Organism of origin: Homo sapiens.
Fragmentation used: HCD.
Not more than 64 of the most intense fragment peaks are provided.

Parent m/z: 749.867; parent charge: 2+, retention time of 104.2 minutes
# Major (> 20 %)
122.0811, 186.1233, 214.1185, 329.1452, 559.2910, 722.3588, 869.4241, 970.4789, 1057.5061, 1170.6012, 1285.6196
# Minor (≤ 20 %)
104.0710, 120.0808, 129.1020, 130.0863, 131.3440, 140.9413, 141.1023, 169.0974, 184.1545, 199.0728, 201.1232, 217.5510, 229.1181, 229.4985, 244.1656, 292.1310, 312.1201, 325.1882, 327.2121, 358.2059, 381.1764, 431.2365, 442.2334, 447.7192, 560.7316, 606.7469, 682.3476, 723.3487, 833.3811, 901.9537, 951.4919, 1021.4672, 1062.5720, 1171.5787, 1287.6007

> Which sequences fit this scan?
NVDLSTFYQNRAA
Reliability: confident, 99%
Runners-up: none found

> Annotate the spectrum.
186.12  a2+
1057.51  y9+
214.12  b2+
1285.62  y11+
329.15  b3+
722.36  y6+
970.48  y8+
869.42  y7+
1170.60  y10+
559.29  y5+
201.12  LS internal
431.24  y4+
229.12  DL internal
292.13  YQ internal
442.23  b4+
312.12  b3-NH3+
120.08  imm F

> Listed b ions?
b2, b3 and b4.

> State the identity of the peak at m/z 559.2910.
m/z 559.2910, ion y5+, the last 5 residues (QNRAA), charge 1+.

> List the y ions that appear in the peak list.
y4, y5, y6, y7, y8, y9, y10 and y11.

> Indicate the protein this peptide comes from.
Mitochondrial import receptor subunit TOM70 (TOMM70, O94826), residues 149 to 161.